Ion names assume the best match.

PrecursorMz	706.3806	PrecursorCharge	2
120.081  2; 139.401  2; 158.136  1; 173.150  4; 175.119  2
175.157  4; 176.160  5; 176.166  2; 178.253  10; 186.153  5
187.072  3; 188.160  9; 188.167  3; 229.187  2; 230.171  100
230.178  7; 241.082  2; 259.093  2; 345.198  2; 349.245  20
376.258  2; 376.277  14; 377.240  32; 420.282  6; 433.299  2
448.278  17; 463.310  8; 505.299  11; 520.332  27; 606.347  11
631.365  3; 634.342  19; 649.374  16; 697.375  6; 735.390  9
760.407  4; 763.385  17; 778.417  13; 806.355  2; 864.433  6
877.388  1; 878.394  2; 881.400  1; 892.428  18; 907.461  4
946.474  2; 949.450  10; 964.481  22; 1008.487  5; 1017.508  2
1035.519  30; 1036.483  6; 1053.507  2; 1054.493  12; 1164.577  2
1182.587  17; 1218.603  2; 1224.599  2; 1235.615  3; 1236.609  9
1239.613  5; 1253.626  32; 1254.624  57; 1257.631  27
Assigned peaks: 376.277 y(1)+, 463.310 y(2)+, 520.332 y(3)+, 649.374 y(4)+, 778.417 y(5)+, 907.461 y(6)+, 964.481 y(7)+, 1035.519 y(8)+, 377.240 b(1)+, 448.278 b(2)+, 505.299 b(3)+, 634.342 b(4)+, 763.385 b(5)+, 892.428 b(6)+, 949.450 b(7)+, 1036.483 b(8)+, 631.365 y(4)-H2O+, 760.407 y(5)-H2O+, 946.474 y(7)-H2O+, 1017.508 y(8)-H2O+, 349.245 a(1)+, 420.282 a(2)+, 606.347 a(4)+, 735.390 a(5)+, 864.433 a(6)+, 1008.487 a(8)+, 697.375 p-H2O++, 187.072 int(GE), 241.082 int(EE-H2O), 259.093 int(EE), 120.081 immonium F, 230.171 cleaved tag
Peptide: (+229.16)-FAGEEEGSK(+229.16) [0.99]
Precursor error: +4.9 ppm | Share of listed intensity explained: 65% | Bond coverage: 8 of 8 | Organism: Desulfitobacterium hafniense | Measured neutral mass: 1410.747 Da | Residues whose order the peaks leave open: none

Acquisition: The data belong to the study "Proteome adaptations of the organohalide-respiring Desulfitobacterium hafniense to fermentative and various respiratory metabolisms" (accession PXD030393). The analysed material came from Desulfitobacterium hafniense DCB-2. Conditions of this sample: strain: DCB-2; material: cells; extract: OFF-Gel peptide fraction; fraction: 01. For digestion, trypsin was used. Recorded with HCD fragmentation (instrument: Orbitrap Fusion Lumos).